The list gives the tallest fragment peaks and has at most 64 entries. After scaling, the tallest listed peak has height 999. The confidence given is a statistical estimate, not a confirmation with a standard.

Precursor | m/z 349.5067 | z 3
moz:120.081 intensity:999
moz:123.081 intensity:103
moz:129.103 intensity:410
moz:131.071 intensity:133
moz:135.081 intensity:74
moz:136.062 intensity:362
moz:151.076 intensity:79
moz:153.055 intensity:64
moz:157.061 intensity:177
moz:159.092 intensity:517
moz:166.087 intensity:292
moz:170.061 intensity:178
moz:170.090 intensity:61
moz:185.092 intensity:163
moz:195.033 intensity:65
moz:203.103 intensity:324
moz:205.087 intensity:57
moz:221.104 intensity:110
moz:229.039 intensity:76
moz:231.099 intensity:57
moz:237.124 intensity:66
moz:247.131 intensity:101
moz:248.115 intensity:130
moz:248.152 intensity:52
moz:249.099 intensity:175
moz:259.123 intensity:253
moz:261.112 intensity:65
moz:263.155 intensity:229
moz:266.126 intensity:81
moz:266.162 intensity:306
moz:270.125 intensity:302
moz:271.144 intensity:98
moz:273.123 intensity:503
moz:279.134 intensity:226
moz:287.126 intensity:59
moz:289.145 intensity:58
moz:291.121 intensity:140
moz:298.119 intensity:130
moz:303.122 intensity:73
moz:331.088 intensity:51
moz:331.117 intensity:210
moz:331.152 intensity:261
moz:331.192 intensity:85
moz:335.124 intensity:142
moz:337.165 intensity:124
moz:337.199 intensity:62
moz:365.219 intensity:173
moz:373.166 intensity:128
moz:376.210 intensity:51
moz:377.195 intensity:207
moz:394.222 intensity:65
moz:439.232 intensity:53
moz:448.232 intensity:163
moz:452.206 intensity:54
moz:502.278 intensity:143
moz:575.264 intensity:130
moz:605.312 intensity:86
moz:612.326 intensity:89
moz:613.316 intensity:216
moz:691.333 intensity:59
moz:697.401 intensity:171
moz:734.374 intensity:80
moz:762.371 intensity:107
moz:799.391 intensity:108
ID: TEWQHKAF (0.99)
Calculated mass: 1045.4981 Da; Mass error: +0.1 ppm; Intensity explained: 30%; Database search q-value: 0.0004; Protein's organism: Homo sapiens
Fragment matches: 166.087 (y1); 237.124 (y2); 365.219 (y3); 502.278 (y4); 231.099 (b2); 613.316 (y5-NH3); 799.391 (y6-NH3); 203.103 (a2); 337.199 (int(HKA)); 394.222 (int(QHK)); 452.206 (int(WQH)); 120.081 (Imm-F); 159.092 (Imm-W)

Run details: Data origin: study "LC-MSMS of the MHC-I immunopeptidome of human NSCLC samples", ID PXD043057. The sample is from Homo sapiens. Sample conditions: material: lung tumor tissue; clinical group: non-small cell lung carcinoma; extract: MHC class I immunoprecipitation (W6/32), eluted peptides. No digest: the peptides were measured without adding a protease. Run on orbitrap.